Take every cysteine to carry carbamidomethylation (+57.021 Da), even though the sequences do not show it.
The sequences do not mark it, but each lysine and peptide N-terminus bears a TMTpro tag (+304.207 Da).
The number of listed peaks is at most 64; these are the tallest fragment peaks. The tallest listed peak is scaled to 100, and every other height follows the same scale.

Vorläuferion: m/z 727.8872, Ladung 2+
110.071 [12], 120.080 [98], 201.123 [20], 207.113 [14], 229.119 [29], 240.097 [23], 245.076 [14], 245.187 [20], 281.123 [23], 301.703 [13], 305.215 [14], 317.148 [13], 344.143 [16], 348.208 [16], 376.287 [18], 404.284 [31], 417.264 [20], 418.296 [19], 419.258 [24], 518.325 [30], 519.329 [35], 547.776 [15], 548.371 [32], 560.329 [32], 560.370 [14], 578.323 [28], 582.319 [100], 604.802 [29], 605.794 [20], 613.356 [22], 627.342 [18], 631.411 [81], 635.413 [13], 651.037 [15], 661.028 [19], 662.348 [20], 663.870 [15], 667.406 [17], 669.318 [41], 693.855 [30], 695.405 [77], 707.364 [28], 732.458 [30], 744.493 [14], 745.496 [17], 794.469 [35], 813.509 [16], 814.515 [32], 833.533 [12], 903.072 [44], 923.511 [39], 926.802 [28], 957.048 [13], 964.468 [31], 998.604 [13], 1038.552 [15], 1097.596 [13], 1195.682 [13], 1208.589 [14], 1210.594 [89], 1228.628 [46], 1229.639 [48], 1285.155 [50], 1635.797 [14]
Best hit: NYIVEDGDII - secure, 99%
PTMs: only the fixed ones
Precursor error: -1.8 ppm
Backbone bonds with an ion: 7 of 9
Protein match: Obg-like ATPase 1 (OLA1, Q9NTK5)
Residues: 374-383
Precursor neutral mass: 1453.760 Da
Annotated peaks:
245.19  y2
419.26  b1
582.32  b2
695.41  b3
794.47  b4
923.51  b5
1038.55  b6
1210.59  b8
667.41  a3
344.14  internal VED
305.22  intact tag

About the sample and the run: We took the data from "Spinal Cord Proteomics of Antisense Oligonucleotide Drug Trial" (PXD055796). Organism: Homo sapiens. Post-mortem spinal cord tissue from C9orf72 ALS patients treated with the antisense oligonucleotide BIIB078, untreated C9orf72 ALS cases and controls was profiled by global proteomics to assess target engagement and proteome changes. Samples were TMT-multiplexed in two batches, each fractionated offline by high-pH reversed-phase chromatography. The sample: run type: fraction series; material: spinal cord tissue; extract: high-pH reversed-phase peptide fraction; fraction: 43. Enzymatic digestion was performed using trypsin. Run on Orbitrap Astral, fragmented with HCD.